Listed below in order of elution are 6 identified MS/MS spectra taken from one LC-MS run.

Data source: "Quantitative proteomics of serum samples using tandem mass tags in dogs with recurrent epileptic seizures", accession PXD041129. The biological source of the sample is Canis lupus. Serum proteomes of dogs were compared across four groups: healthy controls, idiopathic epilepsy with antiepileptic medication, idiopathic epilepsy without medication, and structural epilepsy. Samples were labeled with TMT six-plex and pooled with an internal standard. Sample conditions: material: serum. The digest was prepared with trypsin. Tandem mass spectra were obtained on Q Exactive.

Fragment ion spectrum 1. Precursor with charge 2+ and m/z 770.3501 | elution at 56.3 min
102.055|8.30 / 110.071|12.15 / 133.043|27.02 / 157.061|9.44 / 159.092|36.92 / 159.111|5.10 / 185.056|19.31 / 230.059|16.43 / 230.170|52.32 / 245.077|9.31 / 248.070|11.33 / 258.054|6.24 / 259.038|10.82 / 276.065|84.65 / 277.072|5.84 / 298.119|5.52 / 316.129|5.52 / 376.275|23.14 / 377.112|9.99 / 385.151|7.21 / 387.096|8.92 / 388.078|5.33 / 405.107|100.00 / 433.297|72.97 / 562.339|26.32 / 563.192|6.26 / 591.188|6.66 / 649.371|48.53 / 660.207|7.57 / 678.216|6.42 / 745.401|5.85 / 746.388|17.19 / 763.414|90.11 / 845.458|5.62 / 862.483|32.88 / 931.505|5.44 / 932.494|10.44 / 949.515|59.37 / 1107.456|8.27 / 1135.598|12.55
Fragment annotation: y1 at 376.275, y2 at 433.297, y3 at 562.339, y4 at 649.371, y5 at 763.414, y6 at 862.483, y7 at 949.515, y8 at 1135.598, b2 at 276.065, b3 at 405.107, b4 at 591.188, b5 at 678.216, y5-H2O at 745.401, y5-NH3 at 746.388, y6-NH3 at 845.458, y7-H2O at 931.505, y7-NH3 at 932.494, b2-H2O at 258.054, b3-H2O at 387.096, b5-H2O at 660.207, a1 at 133.043, a2 at 248.070, a3 at 377.112, a4 at 563.192, int DE at 245.077, int EW-H2O at 298.119, int EW at 316.129, immonium E at 102.055, immonium W at 159.092, whole tag at 230.170
Sequence: C[+57.0215]DEWSVNSEGK[+229.1629], very high, 99%
Calculated monoisotopic mass: 1538.6874 Da
Backbone bonds with an ion: 9 of 10
Stretches of unproven order: C1-D2

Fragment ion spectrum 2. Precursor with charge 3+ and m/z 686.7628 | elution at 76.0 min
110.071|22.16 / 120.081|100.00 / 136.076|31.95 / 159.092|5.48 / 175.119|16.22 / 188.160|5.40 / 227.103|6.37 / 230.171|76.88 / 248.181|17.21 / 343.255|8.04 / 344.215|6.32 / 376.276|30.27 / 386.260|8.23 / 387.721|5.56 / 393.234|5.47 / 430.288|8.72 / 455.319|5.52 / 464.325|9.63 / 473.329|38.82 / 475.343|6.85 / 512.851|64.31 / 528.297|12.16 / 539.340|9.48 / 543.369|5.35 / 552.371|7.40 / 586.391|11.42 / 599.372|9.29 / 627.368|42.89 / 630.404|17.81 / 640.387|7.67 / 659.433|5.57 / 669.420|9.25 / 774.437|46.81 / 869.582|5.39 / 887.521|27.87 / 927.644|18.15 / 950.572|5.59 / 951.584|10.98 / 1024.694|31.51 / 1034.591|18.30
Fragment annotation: y1 at 376.276, y2 at 473.329, y4 at 927.644, y4(2+) at 464.325, y5 at 1024.694, y5(2+) at 512.851, y6(2+) at 586.391, b2 at 344.215, b4 at 528.297, b5 at 627.368, b6 at 774.437, b7 at 887.521, b8 at 1034.591, y2-H2O at 455.319, a5 at 599.372, int PPK[+229.1629] at 552.371, immonium F at 120.081, whole tag at 230.171
Sequence: [+229.1629]-GGPSVFIFPPK[+229.1629]PK[+229.1629], very high, 99%
Calculated monoisotopic mass: 2057.2646 Da
Backbone bonds with an ion: 9 of 12
Stretches of unproven order: G1-G2, P3-S4, P10-K11

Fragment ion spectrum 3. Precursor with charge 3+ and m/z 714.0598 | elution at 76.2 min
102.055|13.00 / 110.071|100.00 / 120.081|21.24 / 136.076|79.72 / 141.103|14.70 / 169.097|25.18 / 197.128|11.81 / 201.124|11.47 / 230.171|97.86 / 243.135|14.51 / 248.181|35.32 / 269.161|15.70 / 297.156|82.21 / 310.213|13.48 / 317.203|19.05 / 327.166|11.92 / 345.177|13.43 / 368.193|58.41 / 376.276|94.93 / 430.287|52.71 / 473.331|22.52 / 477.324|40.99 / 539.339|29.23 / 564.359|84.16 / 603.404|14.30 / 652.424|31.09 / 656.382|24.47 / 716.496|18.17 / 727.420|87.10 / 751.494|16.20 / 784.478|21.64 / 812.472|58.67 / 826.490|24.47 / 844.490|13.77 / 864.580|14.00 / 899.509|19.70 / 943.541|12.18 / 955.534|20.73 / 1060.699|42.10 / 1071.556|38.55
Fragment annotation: y1 at 376.276, y2 at 477.324, y3 at 564.359, y4 at 727.420, y5 at 826.490, y6 at 955.534, b1 at 317.203, b2 at 430.287, b4 at 656.382, b6 at 812.472, b7 at 899.509, b9 at 1071.556, a6 at 784.478, int IE at 243.135, immonium E at 102.055, immonium Y at 136.076, whole tag at 230.171
Sequence: [+229.1629]-SLPEGVSN[+0.9840]GIEVYSTK[+229.1629] via the M+1 peak, high, 90%
Calculated monoisotopic mass: 2138.1513 Da
Backbone bonds with an ion: 12 of 15
Stretches of unproven order: P3-E4, G5-V6, N8-G9

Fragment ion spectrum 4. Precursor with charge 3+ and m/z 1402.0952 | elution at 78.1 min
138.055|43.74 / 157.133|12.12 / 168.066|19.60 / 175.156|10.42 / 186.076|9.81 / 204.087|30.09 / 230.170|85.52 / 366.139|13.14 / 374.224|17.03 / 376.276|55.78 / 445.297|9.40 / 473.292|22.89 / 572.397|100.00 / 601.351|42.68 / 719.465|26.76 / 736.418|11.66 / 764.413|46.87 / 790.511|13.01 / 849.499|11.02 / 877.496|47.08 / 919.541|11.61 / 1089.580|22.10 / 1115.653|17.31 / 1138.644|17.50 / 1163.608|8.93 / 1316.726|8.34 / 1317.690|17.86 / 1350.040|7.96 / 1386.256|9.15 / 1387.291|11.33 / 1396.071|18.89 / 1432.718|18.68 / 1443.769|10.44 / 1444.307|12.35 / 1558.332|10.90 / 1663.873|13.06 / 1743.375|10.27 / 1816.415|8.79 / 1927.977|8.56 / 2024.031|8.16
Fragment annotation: y1 at 376.276, y3 at 572.397, y4 at 719.465, y5 at 790.511, y6 at 919.541, y8 at 1115.653, y10 at 1316.726, y16 at 1927.977, y19(2+) at 1386.256, y20(2+) at 1443.769, y24(2+) at 1663.873, b2 at 374.224, b3 at 473.292, b4 at 601.351, b5 at 764.413, b6 at 877.496, b8 at 1089.580, b10 at 1317.690, b11 at 1432.718, b14(2+) at 1138.644, b27(2+) at 1816.415, a3 at 445.297, a5 at 736.418, a6 at 849.499, p-NH3(3+) at 1396.071, whole tag at 230.170
Sequence: [+229.1629]-GSVQYLPDLDDEK[+229.1629]K[+229.1629]PEGAQENSPVEAFPVK[+229.1629] via the M+1 peak, very high, 99%
Calculated monoisotopic mass: 4202.2558 Da
Backbone bonds with an ion: 16 of 29
Stretches of unproven order: G1-S2, P7-D8, L9-D10, E12-K14, P15-E20, N21-S22, P23-V24, P28-V29

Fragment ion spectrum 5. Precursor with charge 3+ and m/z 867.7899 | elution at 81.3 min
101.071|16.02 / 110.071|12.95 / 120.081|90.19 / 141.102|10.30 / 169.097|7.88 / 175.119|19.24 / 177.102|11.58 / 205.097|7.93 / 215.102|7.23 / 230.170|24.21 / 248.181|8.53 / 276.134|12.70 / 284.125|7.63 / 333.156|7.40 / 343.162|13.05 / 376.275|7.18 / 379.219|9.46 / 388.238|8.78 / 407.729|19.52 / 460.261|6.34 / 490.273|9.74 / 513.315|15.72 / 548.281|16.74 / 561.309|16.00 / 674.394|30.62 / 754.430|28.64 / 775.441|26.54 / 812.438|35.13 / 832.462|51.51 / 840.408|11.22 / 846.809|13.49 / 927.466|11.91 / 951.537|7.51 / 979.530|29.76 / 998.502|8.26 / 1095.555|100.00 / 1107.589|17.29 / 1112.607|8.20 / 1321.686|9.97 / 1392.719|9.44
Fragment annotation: y1 at 175.119, y4 at 513.315, y7 at 812.438, y8 at 927.466, y9 at 998.502, y10 at 1095.555, y10(2+) at 548.281, b2 at 460.261, b3 at 561.309, b4 at 674.394, b5 at 775.441, b6 at 832.462, b7 at 979.530, b8 at 1107.589, b10 at 1321.686, b11 at 1392.719, a7 at 951.537, int PA-CO at 141.102, int PA at 169.097, int GF-CO at 177.102, int GF at 205.097, int VD at 215.102, int FQ at 276.134, int PAN[+0.9840] at 284.125, int GFQ at 333.156, int QVD at 343.162, immonium Q at 101.071, immonium F at 120.081, whole tag at 230.170
Sequence: [+229.1629]-TETITGFQVDAIPAN[+0.9840]GQNPIQR via the M+1 peak, high, 90%
Calculated monoisotopic mass: 2599.3445 Da
Backbone bonds with an ion: 15 of 21
Stretches of unproven order: T1-E2, V9-D10, G16-N18, P19-Q21

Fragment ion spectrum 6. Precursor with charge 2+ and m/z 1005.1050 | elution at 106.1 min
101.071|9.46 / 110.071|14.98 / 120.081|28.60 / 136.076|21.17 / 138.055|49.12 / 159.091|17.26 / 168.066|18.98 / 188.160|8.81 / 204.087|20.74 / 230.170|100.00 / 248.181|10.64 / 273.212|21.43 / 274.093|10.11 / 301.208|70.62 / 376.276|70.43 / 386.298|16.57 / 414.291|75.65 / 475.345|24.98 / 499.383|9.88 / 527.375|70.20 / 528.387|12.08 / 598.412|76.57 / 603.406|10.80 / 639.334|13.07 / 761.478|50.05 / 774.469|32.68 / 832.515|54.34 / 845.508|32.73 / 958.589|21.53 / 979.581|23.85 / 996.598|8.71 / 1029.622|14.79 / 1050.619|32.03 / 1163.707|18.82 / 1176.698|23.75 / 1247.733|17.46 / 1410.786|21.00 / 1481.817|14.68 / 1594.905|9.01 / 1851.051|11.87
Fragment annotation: y1 at 376.276, y2 at 475.345, y3 at 603.406, y5 at 774.469, y6 at 845.508, y7 at 958.589, y8 at 1029.622, y9 at 1176.698, y10 at 1247.733, y11 at 1410.786, y13 at 1594.905, b1 at 301.208, b2 at 414.291, b3 at 527.375, b4 at 598.412, b5 at 761.478, b6 at 832.515, b7 at 979.581, b8 at 1050.619, b9 at 1163.707, a1 at 273.212, a2 at 386.298, a3 at 499.383, immonium Q at 101.071, immonium F at 120.081, immonium Y at 136.076, whole tag at 230.170
Sequence: [+229.1629]-ALLAYAFALAGNQVK[+229.1629] via the M+1 peak, very high, 99%
Calculated monoisotopic mass: 2007.1923 Da
Backbone bonds with an ion: 13 of 14
Stretches of unproven order: G11-N12